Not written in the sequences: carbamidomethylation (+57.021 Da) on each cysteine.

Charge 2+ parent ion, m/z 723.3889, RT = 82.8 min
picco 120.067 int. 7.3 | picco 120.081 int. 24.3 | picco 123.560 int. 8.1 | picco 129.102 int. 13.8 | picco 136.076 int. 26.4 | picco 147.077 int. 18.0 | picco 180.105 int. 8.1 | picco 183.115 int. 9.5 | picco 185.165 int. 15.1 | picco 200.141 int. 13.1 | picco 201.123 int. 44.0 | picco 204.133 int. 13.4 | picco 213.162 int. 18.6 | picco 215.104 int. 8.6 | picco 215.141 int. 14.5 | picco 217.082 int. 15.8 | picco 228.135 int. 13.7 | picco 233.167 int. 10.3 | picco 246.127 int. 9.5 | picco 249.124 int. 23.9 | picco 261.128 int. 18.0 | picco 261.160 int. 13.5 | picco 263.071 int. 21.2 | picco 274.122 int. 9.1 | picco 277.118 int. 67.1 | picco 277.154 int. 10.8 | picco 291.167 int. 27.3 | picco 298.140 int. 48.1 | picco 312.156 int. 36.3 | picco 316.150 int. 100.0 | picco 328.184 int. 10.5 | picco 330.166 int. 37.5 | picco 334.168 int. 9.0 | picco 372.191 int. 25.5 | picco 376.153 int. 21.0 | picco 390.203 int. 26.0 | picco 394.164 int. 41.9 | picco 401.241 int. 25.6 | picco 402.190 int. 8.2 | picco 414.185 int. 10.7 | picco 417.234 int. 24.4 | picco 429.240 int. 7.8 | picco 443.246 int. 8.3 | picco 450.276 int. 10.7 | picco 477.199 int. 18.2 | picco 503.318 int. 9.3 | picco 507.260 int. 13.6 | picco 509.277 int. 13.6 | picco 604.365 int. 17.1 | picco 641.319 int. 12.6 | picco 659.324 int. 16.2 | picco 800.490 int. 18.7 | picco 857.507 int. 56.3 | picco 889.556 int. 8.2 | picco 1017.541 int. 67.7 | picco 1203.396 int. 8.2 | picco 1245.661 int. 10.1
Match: LSDICGPVTIVSGK
Estimated probability: 0.99
Modifications: only the fixed ones; Monoisotopic mass: 1444.7596 Da; Mass error: +2.5 ppm; Matched intensity: 40%; Bond coverage: 9 of 13; From protein: BMS1 ribosome biogenesis factor (bms1, E7F349); Position in protein: 112-125; Protein's organism: Danio rerio; Precursor neutral mass: 1444.763 Da; Stretches of unproven order: L1-S2, P7-V8, I10-V11, G13-K14
Identified fragments: [(129.102, "y(1)-H2O"), (183.115, "b(2)-H2O"), (201.123, "b(2)"), (204.133, "y(2)"), (291.167, "y(3)"), (298.140, "b(3)-H2O"), (316.150, "b(3)"), (401.241, "a(4)"), (429.240, "b(4)"), (503.318, "y(5)"), (509.277, "y(10)²⁺"), (604.365, "y(6)"), (800.490, "y(8)"), (857.507, "y(9)"), (1017.541, "y(10)"), (1245.661, "y(12)")]

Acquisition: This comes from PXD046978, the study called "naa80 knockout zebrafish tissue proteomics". The biological source of the sample is Danio rerio. Recorded for this sample: material: gut; genotype: wild type. Peptides were generated by digestion with trypsin. Acquisition details: instrument Orbitrap Exploris 480, fragmentation HCD.